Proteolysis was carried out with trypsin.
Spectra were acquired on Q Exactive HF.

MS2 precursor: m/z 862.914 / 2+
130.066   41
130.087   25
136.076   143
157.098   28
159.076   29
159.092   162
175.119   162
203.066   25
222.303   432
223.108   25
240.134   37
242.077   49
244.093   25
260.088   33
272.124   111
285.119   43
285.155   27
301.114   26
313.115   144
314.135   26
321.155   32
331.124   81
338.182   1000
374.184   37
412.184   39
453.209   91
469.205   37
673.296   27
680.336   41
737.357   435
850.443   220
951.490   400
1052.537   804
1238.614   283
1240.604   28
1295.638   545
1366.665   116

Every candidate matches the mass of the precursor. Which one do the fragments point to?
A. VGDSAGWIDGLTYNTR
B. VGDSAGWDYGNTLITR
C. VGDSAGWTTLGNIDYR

Choice C, VGDSAGWTTLGNIDYR. Matched fragment ions of the b and y series: 8 for A, 8 for B and 14 for C.

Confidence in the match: very strong, 99%
Fragment ions: 136.076 is immonium Y | 157.098 is b2 | 159.076 is int(SA) | 159.092 is immonium W | 175.119 is y1 | 203.066 is int(DS) | 242.077 is int(GDS-H2O) | 260.088 is int(GDS) | 272.124 is b3 | 285.155 is int(LGN) | 321.155 is y2-NH3 | 331.124 is int(GDSA) | 338.182 is y2 | 412.184 is b5-H2O | 453.209 is y3 | 469.205 is b6-H2O | 673.296 is b7 | 680.336 is y5 | 737.357 is y6 | 850.443 is y7 | 951.490 is y8 | 1052.537 is y9 | 1238.614 is y10 | 1295.638 is y11 | 1366.665 is y12